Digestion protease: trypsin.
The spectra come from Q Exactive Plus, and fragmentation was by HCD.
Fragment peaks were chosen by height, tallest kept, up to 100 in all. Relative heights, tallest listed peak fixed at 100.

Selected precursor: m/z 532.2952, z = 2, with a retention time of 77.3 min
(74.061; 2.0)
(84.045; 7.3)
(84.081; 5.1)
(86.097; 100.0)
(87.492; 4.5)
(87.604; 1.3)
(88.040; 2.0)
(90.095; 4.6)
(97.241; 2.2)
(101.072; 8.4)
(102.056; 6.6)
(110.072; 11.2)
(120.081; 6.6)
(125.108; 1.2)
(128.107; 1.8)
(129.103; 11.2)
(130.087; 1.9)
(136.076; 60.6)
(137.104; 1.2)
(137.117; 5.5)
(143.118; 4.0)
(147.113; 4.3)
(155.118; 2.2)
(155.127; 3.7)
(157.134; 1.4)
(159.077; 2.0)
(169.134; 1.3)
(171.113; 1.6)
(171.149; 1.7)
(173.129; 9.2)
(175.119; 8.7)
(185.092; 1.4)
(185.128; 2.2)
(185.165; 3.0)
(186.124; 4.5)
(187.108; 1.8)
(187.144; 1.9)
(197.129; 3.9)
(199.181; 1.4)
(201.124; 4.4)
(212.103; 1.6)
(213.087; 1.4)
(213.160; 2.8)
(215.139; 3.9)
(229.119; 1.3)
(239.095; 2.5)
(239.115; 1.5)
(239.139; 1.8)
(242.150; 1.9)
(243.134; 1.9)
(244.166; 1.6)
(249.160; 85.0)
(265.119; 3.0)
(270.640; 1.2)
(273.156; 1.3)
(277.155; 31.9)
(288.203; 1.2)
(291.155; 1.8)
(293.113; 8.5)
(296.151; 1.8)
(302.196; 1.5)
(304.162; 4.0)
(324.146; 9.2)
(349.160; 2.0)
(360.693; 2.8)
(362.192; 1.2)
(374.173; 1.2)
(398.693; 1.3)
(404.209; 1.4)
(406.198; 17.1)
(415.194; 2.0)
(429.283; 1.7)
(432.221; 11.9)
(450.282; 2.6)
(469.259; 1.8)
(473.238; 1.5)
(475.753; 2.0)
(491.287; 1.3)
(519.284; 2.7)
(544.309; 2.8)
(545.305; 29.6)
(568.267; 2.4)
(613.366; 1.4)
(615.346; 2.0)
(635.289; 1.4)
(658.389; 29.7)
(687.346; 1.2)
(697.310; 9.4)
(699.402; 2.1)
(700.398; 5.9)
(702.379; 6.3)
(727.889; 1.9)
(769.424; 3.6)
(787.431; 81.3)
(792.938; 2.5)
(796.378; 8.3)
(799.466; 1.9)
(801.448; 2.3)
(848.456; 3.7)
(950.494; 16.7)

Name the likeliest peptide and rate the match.
* LYEILQER (99%)

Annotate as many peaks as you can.
mz,ion
86.097,immonium L/I
249.160,a2+
787.431,y6+
136.076,immonium Y
277.155,b2+
658.389,y5+
545.305,y4+
406.198,b3+
950.494,y7+
432.221,y3+
175.119,y1+
293.113,internal YE
101.072,immonium Q
84.045,immonium E-H2O
102.056,immonium E
304.162,y2+
215.139,internal EI-CO
769.424,y6-H2O+
265.119,internal YE-CO
519.284,b4+
415.194,y3-NH3+
475.753,y7++
243.134,internal EI
242.150,internal LQ
491.287,a4+
273.156,y4++
Probable second peptide in the scan: HWPFEVVSADGKPK (3+, m/z 532.95): y1+ 147.113, y2+ 244.166, b2+ 324.146, y4+ 429.283, y5+ 544.309, b4+ 568.267, y6+ 615.346, b5+ 697.310, y7+ 702.379, b6+ 796.378, y8+ 801.448